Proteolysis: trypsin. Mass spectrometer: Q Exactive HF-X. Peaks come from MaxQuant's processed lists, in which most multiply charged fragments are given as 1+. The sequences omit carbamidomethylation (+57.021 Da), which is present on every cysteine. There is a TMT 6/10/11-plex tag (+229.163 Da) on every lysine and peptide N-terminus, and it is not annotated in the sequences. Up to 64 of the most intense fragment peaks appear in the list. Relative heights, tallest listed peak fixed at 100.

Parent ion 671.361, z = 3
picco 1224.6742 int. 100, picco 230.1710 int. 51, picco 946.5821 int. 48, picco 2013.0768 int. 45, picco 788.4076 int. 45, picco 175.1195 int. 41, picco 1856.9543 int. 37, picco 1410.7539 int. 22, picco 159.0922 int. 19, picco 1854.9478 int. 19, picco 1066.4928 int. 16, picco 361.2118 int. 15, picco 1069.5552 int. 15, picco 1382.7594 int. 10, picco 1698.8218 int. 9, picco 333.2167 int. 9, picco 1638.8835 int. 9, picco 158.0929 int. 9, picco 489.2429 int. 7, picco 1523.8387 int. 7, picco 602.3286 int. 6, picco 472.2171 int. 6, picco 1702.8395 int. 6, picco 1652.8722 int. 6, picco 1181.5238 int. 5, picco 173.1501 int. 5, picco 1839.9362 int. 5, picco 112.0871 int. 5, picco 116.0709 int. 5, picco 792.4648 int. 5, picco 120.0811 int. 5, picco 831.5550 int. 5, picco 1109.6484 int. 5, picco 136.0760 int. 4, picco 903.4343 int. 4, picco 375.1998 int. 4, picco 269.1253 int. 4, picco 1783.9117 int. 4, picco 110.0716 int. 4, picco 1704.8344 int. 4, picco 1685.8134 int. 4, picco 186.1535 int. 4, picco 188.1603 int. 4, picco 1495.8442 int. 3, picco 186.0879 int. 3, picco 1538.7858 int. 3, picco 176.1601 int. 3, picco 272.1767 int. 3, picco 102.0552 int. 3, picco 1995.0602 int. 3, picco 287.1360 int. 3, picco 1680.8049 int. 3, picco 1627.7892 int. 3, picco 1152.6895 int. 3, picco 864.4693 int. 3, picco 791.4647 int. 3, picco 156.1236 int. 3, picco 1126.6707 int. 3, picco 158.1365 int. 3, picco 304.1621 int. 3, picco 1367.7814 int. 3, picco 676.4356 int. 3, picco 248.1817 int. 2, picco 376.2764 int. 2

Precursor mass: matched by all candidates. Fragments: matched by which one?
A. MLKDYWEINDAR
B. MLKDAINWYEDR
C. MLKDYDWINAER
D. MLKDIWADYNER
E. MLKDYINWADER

C, MLKDYDWINAER. How many b and y ions match? 9 for A, 7 for B, 17 for C, 8 for D and 10 for E.

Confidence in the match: secure
Fragment annotation:
- 102.0552: imm(E)
- 112.0871: imm(R-NH3)
- 136.0760: imm(Y)
- 158.0929: y1-NH3
- 159.0922: imm(W)
- 175.1195: y1
- 186.0879: int NA
- 230.1710: intact tag
- 287.1360: y2-NH3
- 304.1621: y2
- 333.2167: a1
- 361.2118: b1
- 375.1998: y3
- 472.2171: y4-NH3
- 489.2429: y4
- 602.3286: y5
- 788.4076: y6
- 831.5550: b3
- 903.4343: y7
- 946.5821: b4
- 1066.4928: y8
- 1109.6484: b5
- 1181.5238: y9
- 1224.6742: b6
- 1382.7594: a7
- 1410.7539: b7
- 1495.8442: a8
- 1523.8387: b8
- 1538.7858: y10